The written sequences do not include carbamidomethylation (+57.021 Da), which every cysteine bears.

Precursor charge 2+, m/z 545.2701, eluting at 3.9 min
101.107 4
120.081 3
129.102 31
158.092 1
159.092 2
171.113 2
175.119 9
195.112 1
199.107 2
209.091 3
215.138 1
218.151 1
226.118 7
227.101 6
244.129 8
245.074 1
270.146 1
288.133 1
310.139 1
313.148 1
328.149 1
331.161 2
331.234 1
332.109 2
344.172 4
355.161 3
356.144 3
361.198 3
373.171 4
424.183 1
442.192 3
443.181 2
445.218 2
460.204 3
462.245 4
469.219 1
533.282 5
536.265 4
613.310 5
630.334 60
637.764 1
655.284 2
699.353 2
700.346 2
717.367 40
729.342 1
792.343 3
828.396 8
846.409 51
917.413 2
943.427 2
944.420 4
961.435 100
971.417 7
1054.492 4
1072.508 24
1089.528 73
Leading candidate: KDESPATWR (0.99)
Mods: none
Matched intensity: 81%
Cleavages seen: 8 of 8
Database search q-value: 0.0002
Annotated peaks:
* 175.119 = y1
* 361.198 = y2
* 462.245 = y3
* 533.282 = y4
* 630.334 = y5
* 717.367 = y6
* 846.409 = y7
* 961.435 = y8
* 244.129 = b2
* 373.171 = b3
* 460.204 = b4
* 729.342 = b7
* 158.092 = y1-NH3
* 344.172 = y2-NH3
* 445.218 = y3-NH3
* 613.310 = y5-NH3
* 699.353 = y6-H2O
* 700.346 = y6-NH3
* 828.396 = y7-H2O
* 943.427 = y8-H2O
* 226.118 = b2-H2O
* 227.101 = b2-NH3
* 355.161 = b3-H2O
* 356.144 = b3-NH3
* 442.192 = b4-H2O
* 443.181 = b4-NH3
* 101.107 = a1
* 536.265 = precursor-H2O++
* 1089.528 = precursor
* 245.074 = int. DE
* 270.146 = int. PAT
* 288.133 = int. TW
* 332.109 = int. DES
* 159.092 = Imm-W

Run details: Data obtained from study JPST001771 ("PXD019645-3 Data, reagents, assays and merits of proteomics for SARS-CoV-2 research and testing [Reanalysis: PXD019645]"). The study provides deep proteomes of cell line models used in SARS-CoV-2 research (Calu-3, Caco-2, ACE2-transfected A549, Vero E6) and follows proteome changes upon SARS-CoV-2 infection of Vero E6 cells. It also builds spectral libraries for DIA and PRM assays of viral proteins. Sample details: material: cells. Peptides were generated by digestion with trypsin. Data acquired on Orbitrap Fusion Lumos.